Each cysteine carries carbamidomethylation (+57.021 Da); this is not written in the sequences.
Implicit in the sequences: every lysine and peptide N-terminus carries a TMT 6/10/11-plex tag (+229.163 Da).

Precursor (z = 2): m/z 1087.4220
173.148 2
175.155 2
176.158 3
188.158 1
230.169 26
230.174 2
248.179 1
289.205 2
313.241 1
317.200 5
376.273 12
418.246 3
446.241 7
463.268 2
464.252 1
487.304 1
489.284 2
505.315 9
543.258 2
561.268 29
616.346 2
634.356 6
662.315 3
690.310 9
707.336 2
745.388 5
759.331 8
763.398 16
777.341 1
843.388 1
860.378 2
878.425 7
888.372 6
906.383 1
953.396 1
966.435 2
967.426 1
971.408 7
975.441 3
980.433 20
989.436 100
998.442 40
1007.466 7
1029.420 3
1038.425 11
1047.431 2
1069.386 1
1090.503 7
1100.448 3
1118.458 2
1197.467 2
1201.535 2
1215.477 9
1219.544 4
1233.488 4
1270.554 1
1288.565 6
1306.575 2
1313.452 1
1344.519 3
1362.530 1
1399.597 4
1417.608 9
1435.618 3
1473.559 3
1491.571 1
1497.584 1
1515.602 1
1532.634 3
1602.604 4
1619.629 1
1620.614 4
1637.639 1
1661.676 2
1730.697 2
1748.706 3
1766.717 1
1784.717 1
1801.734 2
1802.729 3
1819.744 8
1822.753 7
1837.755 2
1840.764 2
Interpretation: SEDES[+79.9663]ET[+79.9663]EDEEEK (secure, 99%)
Modified residues: phosphorylation on S5 and phosphorylation on T7
Molecular formula: C75[13C]8H132N16[15N]2O45P2
Theoretical neutral mass: 2172.8278 Da
Precursor error: +0.7 ppm
Protein: DNA replication licensing factor MCM3 (MCM3, P25205)
Species: Homo sapiens
Order not fixed by the main ion series: S5-T7
Peak identities: whole tag (230.169) | a1+ (289.205) | b1+ (317.200) | y1+ (376.273) | a2+ (418.246) | b2+ (446.241) | y2-H2O+ (487.304) | y2+ (505.315) | b3-H2O+ (543.258) | b3+ (561.268) | y3-H2O+ (616.346) | y3+ (634.356) | a4+ (662.315) | b4+ (690.310) | y4-H2O+ (745.388) | b5-H3PO4+ (759.331) | y4+ (763.398) | y5+ (878.425) | b6-H3PO4+ (888.372) | y6+ (1007.466) | parent-H3PO4++ (1038.425) | b7-H3PO4+ (1069.386) | y7-H3PO4+ (1090.503) | y8-H3PO4+ (1219.544) | b9-H3PO4+ (1313.452)

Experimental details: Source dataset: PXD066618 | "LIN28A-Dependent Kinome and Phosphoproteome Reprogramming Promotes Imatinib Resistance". The biological source of the sample is Homo sapiens. Sample conditions: material: cells; medium: IMDM with GlutaMAX and 10% fetal bovine serum; extract: pSer/pThr phosphopeptides (Ti4+-IMAC). Proteins were subjected to digestion with trypsin. Mass spectrometer Q Exactive Plus, fragmentation HCD.